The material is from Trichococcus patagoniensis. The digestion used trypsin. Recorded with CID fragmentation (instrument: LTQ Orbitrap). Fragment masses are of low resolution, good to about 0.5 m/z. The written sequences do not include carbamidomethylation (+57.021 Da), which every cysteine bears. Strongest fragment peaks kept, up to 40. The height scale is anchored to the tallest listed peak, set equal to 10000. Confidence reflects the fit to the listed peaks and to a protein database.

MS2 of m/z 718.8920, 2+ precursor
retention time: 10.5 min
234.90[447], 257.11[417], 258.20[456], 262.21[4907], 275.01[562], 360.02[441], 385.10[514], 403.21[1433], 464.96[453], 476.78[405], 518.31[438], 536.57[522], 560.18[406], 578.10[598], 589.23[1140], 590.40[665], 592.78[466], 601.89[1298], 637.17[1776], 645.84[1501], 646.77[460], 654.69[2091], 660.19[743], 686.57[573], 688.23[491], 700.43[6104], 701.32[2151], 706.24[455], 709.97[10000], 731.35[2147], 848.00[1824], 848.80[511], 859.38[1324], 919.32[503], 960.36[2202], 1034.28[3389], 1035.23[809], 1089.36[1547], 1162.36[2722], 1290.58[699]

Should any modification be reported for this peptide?
None to report.

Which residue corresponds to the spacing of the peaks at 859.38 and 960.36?
The match is threonine (T): gap 100.98, residue mass 101.05.

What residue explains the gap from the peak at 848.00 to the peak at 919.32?
Here the gap is 71.32, a match for alanine (A) with its residue mass of 71.04.

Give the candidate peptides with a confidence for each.
YAIETKAAADKQK (confidence 99%)

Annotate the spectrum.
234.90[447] b_2, 257.11[417] y_2-H2O, 258.20[456] unknown, 262.21[4907] unknown, 275.01[562] y_2, 360.02[441] unknown, 385.10[514] y_3-H2O, 403.21[1433] y_3, 464.96[453] unknown, 476.78[405] unknown, 518.31[438] y_4, 536.57[522] unknown, 560.18[406] b_5-H2O, 578.10[598] b_5, 589.23[1140] y_5, 590.40[665] unknown, 592.78[466] y_11-H2O^2, 601.89[1298] y_11^2, 637.17[1776] y_12^2, 645.84[1501] b_12^2, 646.77[460] unknown, 654.69[2091] unknown, 660.19[743] y_6, 686.57[573] unknown, 688.23[491] b_6-H2O, 700.43[6104] unknown, 701.32[2151] unknown, 706.24[455] b_6, 709.97[10000] precursor-H2O^2, 731.35[2147] y_7, 848.00[1824] b_8, 848.80[511] b_8 M+1, 859.38[1324] y_8, 919.32[503] b_9, 960.36[2202] y_9, 1034.28[3389] b_10, 1035.23[809] b_10 M+1, 1089.36[1547] y_10, 1162.36[2722] b_11, 1290.58[699] b_12

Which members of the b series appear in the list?
b2, b5, b6, b8, b9, b10, b11 and b12.

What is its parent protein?
Flotillin (C8U37_10422, A0A2T5INH4), residues 330 to 342.

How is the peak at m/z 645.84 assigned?
Ion b_12^2 is the peak at m/z 645.84: the first 12 residues (YAIETKAAADKQ), charge 2+.

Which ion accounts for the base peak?
m/z: 709.97 | Ion: precursor-H2O^2 | Description: the whole peptide after loss of water